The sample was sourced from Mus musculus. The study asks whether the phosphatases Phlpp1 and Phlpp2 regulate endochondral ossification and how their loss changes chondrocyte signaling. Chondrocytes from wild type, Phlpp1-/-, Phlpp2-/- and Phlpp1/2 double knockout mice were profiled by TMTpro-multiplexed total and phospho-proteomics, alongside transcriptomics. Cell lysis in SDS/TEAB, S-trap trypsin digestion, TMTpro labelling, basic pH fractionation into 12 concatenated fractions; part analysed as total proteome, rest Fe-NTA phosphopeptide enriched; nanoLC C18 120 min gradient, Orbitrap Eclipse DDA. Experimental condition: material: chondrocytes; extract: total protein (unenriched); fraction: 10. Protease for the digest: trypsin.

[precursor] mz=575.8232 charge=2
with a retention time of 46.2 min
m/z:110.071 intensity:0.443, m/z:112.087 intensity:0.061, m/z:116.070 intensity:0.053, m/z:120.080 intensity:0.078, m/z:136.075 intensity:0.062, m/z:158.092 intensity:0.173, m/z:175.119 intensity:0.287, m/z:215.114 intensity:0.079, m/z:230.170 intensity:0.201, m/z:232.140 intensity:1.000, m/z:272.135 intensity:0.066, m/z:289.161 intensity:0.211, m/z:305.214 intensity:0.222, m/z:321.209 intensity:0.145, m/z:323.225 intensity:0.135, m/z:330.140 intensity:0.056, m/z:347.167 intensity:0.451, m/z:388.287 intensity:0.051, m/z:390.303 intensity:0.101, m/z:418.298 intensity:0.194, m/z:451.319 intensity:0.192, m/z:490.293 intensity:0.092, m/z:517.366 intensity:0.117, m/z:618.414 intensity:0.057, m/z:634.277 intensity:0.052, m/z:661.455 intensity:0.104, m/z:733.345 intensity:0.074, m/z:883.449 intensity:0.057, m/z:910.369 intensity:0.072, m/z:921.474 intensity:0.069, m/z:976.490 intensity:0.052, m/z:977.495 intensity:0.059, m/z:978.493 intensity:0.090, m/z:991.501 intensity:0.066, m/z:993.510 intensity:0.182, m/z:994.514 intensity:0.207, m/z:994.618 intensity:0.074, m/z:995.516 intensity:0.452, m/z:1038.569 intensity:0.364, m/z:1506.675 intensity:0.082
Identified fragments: Imm-R-NH3 (112.09), y1-NH3 (158.09), y1 (175.12), y2-NH3 (215.11), y2 (232.14), tag ion (305.21), y3-NH3 (330.14), y3 (347.17), a1 (390.30), b1 (418.30), b2 (517.37), b3 (618.41), y6 (634.28), y7 (733.35)
Candidate peptides:
#1 [+304.2071]-IVTADDGR (prob. 99%)
Modifications: a TMTpro tag on the N-terminus
Formula: C42[13C]7H84N12[15N]2O17
Calculated mass: 1149.6314 Da
Bond coverage: 6 of 7
Observed mass: 1149.632 Da
Cleavage: one end was not made by the enzyme
Residues whose order the peaks leave open: A4-D5